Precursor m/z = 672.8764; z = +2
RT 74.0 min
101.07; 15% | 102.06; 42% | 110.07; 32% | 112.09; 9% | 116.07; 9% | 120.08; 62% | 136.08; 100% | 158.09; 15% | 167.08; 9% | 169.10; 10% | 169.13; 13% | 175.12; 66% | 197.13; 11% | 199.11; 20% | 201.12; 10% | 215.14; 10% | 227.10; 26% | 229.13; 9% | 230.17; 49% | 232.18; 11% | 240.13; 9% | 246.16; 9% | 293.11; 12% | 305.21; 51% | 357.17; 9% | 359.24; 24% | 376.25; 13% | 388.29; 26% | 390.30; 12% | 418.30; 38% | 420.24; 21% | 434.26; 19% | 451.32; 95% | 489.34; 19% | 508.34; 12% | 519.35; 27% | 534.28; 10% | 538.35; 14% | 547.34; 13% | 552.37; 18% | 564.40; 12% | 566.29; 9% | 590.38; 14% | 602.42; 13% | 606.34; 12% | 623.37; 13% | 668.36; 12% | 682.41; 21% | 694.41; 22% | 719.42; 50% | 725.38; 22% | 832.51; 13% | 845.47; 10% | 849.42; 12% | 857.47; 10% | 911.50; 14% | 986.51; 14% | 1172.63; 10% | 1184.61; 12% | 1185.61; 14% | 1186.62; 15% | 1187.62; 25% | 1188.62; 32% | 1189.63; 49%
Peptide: [+304.2071]-EIFYEIAR - 0.99
Modifications: a TMTpro tag on the N-terminus | Monoisotopic mass: 1343.7410 Da | Precursor neutral mass: 1343.738 Da
Assignments:
101.07; 15% (?) | 102.06; 42% (immonium E) | 110.07; 32% (?) | 112.09; 9% (immonium R-NH3) | 116.07; 9% (?) | 120.08; 62% (immonium F) | 136.08; 100% (immonium Y) | 158.09; 15% (y1-NH3) | 167.08; 9% (?) | 169.10; 10% (?) | 169.13; 13% (?) | 175.12; 66% (y1) | 197.13; 11% (?) | 199.11; 20% (?) | 201.12; 10% (?) | 215.14; 10% (?) | 227.10; 26% (?) | 229.13; 9% (y2-NH3) | 230.17; 49% (?) | 232.18; 11% (?) | 240.13; 9% (?) | 246.16; 9% (y2) | 293.11; 12% (?) | 305.21; 51% (intact tag) | 357.17; 9% (?) | 359.24; 24% (y3) | 376.25; 13% (?) | 388.29; 26% (?) | 390.30; 12% (?) | 418.30; 38% (?) | 420.24; 21% (?) | 434.26; 19% (b1) | 451.32; 95% (?) | 489.34; 19% (?) | 508.34; 12% (?) | 519.35; 27% (a2) | 534.28; 10% (?) | 538.35; 14% (?) | 547.34; 13% (b2) | 552.37; 18% (?) | 564.40; 12% (?) | 566.29; 9% (?) | 590.38; 14% (?) | 602.42; 13% (?) | 606.34; 12% (?) | 623.37; 13% (?) | 668.36; 12% (?) | 682.41; 21% (?) | 694.41; 22% (b3) | 719.42; 50% (?) | 725.38; 22% (?) | 832.51; 13% (?) | 845.47; 10% (?) | 849.42; 12% (?) | 857.47; 10% (b4) | 911.50; 14% (y7) | 986.51; 14% (b5) | 1172.63; 10% (?) | 1184.61; 12% (?) | 1185.61; 14% (?) | 1186.62; 15% (?) | 1187.62; 25% (?) | 1188.62; 32% (?) | 1189.63; 49% (?)

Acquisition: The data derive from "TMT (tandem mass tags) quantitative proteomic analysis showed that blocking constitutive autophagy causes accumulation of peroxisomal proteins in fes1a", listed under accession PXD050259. Organism(s): Arabidopsis thaliana. Sample conditions: material: seedlings; medium: MS solid medium. Digestion protease: trypsin. Measured on Q Exactive HF (HCD).